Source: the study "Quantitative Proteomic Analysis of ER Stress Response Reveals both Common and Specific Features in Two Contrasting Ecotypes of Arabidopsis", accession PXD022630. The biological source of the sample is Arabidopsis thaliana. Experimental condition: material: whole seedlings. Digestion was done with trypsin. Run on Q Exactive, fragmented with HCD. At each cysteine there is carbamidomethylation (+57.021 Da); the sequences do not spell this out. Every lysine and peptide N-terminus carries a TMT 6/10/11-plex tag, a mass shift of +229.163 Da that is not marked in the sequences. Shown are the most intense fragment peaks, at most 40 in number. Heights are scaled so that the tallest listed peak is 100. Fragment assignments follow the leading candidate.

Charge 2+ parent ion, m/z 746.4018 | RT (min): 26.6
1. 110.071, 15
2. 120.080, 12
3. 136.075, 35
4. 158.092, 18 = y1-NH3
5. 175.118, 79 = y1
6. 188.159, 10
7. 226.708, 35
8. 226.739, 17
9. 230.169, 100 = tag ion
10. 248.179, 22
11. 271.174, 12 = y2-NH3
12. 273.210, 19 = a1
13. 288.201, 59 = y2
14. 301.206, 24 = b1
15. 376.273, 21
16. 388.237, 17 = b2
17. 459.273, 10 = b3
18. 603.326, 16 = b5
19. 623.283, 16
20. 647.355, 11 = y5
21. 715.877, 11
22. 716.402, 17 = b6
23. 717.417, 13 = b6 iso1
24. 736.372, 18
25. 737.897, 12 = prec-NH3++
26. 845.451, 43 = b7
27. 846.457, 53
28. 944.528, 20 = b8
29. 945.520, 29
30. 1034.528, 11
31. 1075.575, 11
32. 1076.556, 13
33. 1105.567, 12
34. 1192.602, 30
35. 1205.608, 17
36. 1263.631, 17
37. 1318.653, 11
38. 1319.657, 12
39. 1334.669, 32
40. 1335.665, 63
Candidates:
#1 ASAGSLEVMELR 0.99
Mods: only the fixed ones
Theoretical neutral mass: 1490.7966 Da
Cleavages seen: 9 of 11
Measured neutral mass: 1490.789 Da
Residues whose order the peaks leave open: G4-S5, M9-E10